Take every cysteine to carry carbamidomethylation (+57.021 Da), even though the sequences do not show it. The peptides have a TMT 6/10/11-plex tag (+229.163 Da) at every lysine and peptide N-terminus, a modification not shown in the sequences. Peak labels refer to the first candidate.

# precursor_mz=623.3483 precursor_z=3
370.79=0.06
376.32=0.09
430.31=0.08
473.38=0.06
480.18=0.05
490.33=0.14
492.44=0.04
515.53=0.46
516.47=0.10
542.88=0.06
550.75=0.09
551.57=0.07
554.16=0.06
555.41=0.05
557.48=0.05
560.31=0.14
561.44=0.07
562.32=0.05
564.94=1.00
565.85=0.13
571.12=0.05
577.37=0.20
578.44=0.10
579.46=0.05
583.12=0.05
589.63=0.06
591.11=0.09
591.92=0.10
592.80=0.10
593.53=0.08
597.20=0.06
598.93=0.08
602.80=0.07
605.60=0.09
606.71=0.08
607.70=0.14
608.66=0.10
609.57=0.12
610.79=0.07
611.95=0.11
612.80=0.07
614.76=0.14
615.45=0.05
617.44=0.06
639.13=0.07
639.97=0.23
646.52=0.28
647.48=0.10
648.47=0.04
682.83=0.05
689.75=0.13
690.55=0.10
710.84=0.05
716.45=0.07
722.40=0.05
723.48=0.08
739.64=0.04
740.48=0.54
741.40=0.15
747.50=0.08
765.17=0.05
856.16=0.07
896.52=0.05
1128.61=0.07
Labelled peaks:
370.79,y(4)++
376.32,y(1)+
430.31,b(2)+
490.33,y(2)+
515.53,b(8)++
560.31,y(3)-NH3+
564.94,b(9)++
577.37,y(3)+
578.44,y(3)+ isotope
646.52,b(10)++
689.75,b(11)++
722.40,y(4)-H2O+
740.48,y(4)+
741.40,y(4)+ isotope
747.50,b(5)+
896.52,y(6)+
1128.61,b(9)+
Potential peptides:
  TVPYGPQGVYSNK (near certain)
Mods: only the fixed ones
Calculated monoisotopic mass: 1867.0245 Da
Precursor error: -0.8 ppm
Bonds covered: 8 of 12
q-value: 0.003
Organism: Homo sapiens
Measured neutral mass: 1867.023 Da
Cleavage: one end was not made by the enzyme
Order taken from the database: T1-V2, P3-G5, P6-Q7

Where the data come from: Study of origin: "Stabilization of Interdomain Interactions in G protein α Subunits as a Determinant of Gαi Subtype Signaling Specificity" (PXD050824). This one is from Homo sapiens. Enzymatic digestion was performed using trypsin. Fragment spectra were generated by CID and measured on Orbitrap Fusion. Fragment tolerance: 0.5 m/z.